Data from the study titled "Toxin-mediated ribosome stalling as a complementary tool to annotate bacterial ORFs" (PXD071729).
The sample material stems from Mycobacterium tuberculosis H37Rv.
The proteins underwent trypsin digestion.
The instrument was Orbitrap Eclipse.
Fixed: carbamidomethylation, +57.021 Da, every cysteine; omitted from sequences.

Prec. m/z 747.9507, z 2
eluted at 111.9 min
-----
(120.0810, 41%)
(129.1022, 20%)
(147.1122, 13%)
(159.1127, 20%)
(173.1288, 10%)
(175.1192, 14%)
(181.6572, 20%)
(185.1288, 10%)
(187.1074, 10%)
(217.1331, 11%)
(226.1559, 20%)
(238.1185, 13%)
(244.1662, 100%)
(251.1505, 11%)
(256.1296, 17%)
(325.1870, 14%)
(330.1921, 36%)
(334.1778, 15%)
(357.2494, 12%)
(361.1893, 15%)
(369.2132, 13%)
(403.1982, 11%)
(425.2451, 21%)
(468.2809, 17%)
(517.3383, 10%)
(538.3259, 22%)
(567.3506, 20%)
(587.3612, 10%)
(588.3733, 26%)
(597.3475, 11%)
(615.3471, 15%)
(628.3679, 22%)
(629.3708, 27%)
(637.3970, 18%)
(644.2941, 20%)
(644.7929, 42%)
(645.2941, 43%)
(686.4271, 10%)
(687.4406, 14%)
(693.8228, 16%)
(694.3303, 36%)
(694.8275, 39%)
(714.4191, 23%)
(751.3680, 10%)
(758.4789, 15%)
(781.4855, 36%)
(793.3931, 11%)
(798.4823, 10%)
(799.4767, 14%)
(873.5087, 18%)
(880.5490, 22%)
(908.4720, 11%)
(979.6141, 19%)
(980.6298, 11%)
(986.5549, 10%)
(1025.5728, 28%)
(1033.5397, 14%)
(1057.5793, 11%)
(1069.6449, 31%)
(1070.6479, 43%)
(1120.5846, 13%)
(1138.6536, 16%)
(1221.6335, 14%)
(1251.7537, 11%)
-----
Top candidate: FPGTLVVPDVLIPK (high)
Modified residues: none | Formula: C73H119N15O18 | Error: +0.7 ppm | Residues whose order the peaks leave open: F1-T4, P8-V10
Interpreted peaks:
120.08	immonium F
129.10	y1-H2O
147.11	y1
217.13	a2
226.16	y2-H2O
238.12	internal PGT-H2O
244.17	y2
256.13	internal PGT
357.25	y3
369.21	internal PGTL
403.20	b4
468.28	internal PGTLV
538.33	internal PDVLI
567.35	internal PGTLVV
588.37	y11-H2O++
597.35	b6-H2O
615.35	b6
686.43	a7
714.42	b7
781.49	y7
880.55	y8
908.47	b9-H2O
979.61	y9
1025.57	b10
1138.65	b11
1251.75	b12
Probably co-isolated: SVFVNVFGGITSCDAVATGIVK, 3+, precursor 747.73. Ions: b2 187.11, b3 334.18, y5 517.34, y7 687.44, y8 758.48, y9 873.51, y10 1033.54